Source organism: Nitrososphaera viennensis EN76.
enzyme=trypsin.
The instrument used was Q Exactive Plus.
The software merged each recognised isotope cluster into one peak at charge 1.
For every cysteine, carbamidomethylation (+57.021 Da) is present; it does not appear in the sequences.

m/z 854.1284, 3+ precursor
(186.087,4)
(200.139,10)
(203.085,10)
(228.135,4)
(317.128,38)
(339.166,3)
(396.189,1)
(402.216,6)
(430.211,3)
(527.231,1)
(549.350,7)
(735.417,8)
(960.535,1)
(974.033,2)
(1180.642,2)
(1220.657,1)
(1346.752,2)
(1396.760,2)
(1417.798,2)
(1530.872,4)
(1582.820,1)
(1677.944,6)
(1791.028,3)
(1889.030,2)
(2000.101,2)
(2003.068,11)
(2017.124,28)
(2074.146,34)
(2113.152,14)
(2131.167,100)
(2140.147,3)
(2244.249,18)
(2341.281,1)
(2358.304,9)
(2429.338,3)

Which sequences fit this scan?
{"MANLGGPELFLAGIGRLDADRFVK": "very strong"}

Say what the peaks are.
186.087,int(AN)
200.139,int(NL-CO)
203.085,b2
228.135,int(NL)
317.128,b3
402.216,a4
430.211,b4
527.231,b6-NH3
549.350,y4
735.417,y6
960.535,y17^2
1346.752,y12
1417.798,y13
1530.872,y14
1677.944,y15
1791.028,y16
2000.101,y18-NH3
2017.124,y18
2074.146,y19
2113.152,y20-H2O
2131.167,y20
2244.249,y21
2341.281,y22-NH3
2358.304,y22
2429.338,y23

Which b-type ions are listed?
b2, b3 and b4.

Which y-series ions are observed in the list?
y4, y6, y12, y13, y14, y15, y16, y17, y18, y19, y20, y21, y22 and y23.